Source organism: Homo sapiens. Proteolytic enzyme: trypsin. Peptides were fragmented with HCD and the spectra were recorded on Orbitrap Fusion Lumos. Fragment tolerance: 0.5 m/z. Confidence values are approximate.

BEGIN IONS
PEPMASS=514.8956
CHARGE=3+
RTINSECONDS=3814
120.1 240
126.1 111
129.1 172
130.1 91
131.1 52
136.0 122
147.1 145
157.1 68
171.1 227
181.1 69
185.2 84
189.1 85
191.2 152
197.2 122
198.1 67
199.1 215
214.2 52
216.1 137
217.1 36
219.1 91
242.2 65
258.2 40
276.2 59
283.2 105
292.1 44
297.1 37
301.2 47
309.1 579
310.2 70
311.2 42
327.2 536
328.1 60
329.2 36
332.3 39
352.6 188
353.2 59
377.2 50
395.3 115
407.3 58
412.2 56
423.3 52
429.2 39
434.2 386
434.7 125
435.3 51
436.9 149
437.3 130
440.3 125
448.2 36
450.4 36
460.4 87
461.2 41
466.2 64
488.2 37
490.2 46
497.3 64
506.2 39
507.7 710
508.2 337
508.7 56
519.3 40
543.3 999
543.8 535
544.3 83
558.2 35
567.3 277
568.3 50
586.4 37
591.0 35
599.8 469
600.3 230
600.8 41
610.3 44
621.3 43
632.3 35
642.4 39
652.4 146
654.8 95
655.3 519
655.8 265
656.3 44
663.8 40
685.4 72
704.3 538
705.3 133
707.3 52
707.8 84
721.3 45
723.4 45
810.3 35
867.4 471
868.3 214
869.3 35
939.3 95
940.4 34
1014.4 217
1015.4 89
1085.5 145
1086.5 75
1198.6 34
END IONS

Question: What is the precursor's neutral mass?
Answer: Taking the proton mass 1.00728 off the m/z and then multiplying by 3 gives 1541.665 Da.

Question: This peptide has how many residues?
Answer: 12 residues in total.

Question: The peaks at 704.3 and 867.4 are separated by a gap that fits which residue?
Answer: The residue mass of tyrosine (Y) is 163.1, which matches the gap of 163.1.

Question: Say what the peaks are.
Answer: 147.1: y1, 276.2: y2, 407.3: y3, 567.3: y4, 704.3: y5, 352.6: y5++, 867.4: y6, 434.2: y6++, 1014.4: y7, 507.7: y7++, 1085.5: y8, 543.3: y8++, 1198.6: y9, 599.8: y9++, 663.8: y10++, 707.3: y11++, 129.1: y1-H2O, 258.2: y2-H2O, 654.8: y10-H2O++, 199.1: b2-H2O, 327.2: b3-H2O, 440.3: b4-H2O, 189.1: a2, 120.1: immonium F, 136.0: immonium Y, 568.3: y4 M+1, 705.3: y5 M+1, 868.3: y6 M+1, 1015.4: y7 M+1, 1086.5: y8 M+1

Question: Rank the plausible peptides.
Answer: ESQLAFYHC(+57.02)MEK
Match probability: 0.99
Other possibilities: none